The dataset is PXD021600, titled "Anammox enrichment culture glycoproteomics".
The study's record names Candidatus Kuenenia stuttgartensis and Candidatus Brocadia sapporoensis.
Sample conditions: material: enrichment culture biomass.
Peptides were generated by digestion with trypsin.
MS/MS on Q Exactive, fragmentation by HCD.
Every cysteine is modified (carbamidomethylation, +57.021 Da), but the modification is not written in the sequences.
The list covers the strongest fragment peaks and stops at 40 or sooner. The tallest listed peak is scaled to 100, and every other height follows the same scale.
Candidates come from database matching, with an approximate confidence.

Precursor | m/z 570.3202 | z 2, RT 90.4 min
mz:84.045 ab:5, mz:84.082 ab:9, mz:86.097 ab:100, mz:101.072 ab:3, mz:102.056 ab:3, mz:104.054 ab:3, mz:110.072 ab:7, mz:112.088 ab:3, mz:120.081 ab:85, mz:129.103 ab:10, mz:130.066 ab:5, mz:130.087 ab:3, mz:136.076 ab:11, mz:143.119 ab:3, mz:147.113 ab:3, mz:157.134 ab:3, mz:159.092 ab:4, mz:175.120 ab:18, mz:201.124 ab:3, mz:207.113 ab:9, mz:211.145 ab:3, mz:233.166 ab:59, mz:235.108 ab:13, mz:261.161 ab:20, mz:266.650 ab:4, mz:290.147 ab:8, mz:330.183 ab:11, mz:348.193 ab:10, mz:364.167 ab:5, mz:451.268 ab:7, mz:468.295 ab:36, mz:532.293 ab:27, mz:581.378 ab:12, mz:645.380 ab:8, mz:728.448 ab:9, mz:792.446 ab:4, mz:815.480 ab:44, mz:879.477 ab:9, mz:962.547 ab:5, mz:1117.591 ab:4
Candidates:
1) LFSFLPLM(+15.99)R	firm, 99%
Calculated mass: 1138.6209 Da
Matched intensity: 84%
Backbone bonds with an ion: 5 of 8
Source protein: Putative hydroxylamine oxidoreductase hao (hao, Q1Q7J1)
Location: 166-174
Taxon: Kuenenia stuttgartiensis
Precursor neutral mass: 1138.626 Da
Order not fixed by the main ion series: L1-F2, P6-M8
Marked peaks:
imm. L/I 86.10
imm. M 104.05
imm. R-NH3 112.09
imm. F 120.08
y1 175.12
int. FS-CO 207.11
int. LP 211.15
a2 233.17
int. FS 235.11
b2 261.16
y4++ 266.65
b3-H2O 330.18
b3 348.19
y4-CH4SO 468.30
y4 532.29
y5-CH4SO 581.38
y5 645.38
y6-CH4SO 728.45
y6 792.45
y7-CH4SO 815.48
y7 879.48
y8-CH4SO 962.55